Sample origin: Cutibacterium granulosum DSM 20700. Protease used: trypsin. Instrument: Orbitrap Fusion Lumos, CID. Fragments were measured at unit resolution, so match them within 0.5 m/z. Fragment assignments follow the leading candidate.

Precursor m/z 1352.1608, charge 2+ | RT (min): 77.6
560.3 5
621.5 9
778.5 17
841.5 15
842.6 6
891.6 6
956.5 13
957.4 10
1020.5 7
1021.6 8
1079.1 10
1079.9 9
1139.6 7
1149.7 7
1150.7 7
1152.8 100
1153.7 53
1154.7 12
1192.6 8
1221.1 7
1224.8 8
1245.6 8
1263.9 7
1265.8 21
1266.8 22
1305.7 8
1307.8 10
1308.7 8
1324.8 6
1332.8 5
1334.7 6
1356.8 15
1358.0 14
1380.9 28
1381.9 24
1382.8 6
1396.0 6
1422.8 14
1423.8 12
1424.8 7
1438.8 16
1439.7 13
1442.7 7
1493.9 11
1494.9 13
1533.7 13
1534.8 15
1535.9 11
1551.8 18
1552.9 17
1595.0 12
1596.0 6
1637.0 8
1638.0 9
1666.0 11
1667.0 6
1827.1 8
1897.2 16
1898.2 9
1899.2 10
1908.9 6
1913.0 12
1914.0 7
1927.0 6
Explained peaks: 621.5 is y5, 841.5 is y7, 842.6 is y7 iso1, 956.5 is y8, 957.4 is y8 iso1, 1020.5 is b9-18, 1152.8 is y10, 1153.7 is y10 iso1, 1192.6 is b11-18, 1224.8 is y21^2+, 1265.8 is y11, 1305.7 is b12-18, 1380.9 is y12, 1381.9 is y12 iso1, 1438.8 is b13, 1439.7 is b13 iso1, 1493.9 is y13, 1533.7 is b14-18, 1551.8 is b14, 1552.9 is b14 iso1, 1595.0 is y14, 1596.0 is y14 iso1, 1666.0 is y15, 1667.0 is y15 iso1, 1913.0 is y17, 1914.0 is y17 iso1
Best match: LAAC[Carbamidomethyl]FLDSC[Carbamidomethyl]ATLDLPVDGYGILYR (confidence 90%)
PTMs: carbamidomethylation on C4 and carbamidomethylation on C9 | Elemental formula: C121H187N29O37S2 | Precursor mass error: -0.5 ppm | Backbone bonds with an ion: 11 of 23 | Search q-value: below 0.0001 | Precursor neutral mass: 2702.307 Da | Residues whose order the peaks leave open: L1-A3, C4-D7, S8-C9, P15-V16, G18-Y19, G20-R24